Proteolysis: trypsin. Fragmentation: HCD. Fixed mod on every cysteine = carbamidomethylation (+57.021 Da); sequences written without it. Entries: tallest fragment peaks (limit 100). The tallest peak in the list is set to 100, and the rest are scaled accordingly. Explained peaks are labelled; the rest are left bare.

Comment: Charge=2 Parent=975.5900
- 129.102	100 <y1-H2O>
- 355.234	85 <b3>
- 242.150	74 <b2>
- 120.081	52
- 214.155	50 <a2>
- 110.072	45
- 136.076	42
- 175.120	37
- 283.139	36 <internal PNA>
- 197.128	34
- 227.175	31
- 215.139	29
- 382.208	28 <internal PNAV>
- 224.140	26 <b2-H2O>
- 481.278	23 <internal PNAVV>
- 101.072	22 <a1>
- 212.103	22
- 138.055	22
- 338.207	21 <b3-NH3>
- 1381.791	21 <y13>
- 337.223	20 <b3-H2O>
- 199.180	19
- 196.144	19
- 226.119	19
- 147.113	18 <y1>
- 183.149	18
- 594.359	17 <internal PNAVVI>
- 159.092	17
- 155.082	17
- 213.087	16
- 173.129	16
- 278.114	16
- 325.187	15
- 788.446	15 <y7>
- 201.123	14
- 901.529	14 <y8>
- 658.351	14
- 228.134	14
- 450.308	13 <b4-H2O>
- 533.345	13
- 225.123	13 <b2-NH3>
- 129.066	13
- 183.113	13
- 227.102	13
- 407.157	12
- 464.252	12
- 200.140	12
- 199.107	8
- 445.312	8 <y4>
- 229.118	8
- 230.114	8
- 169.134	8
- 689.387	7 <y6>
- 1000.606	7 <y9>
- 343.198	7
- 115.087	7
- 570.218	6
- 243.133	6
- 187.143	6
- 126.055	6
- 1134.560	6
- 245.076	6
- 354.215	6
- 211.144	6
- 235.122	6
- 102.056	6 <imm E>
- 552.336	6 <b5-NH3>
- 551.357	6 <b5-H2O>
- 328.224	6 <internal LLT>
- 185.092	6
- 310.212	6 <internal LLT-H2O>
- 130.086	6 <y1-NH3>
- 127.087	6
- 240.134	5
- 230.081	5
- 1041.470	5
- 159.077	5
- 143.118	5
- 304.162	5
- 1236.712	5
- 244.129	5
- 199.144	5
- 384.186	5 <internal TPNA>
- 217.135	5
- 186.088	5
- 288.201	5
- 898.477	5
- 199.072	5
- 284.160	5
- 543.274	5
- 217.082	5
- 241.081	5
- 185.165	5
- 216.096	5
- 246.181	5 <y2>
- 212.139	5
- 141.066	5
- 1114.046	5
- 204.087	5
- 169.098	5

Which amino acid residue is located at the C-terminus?
K (lysine).

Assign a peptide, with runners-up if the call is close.
1. QLLLTPNAVVIVEDAKVK, probability 99%

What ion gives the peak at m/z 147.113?
m/z 147.113 is due to y1, that is, the last residue (K), charge 1+.

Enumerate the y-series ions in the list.
y1, y2, y4, y6, y7, y8, y9 and y13.

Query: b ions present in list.
b2 and b3.

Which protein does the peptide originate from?
Unconventional myosin-Ic (MYO1C, O00159), residues 939 to 956.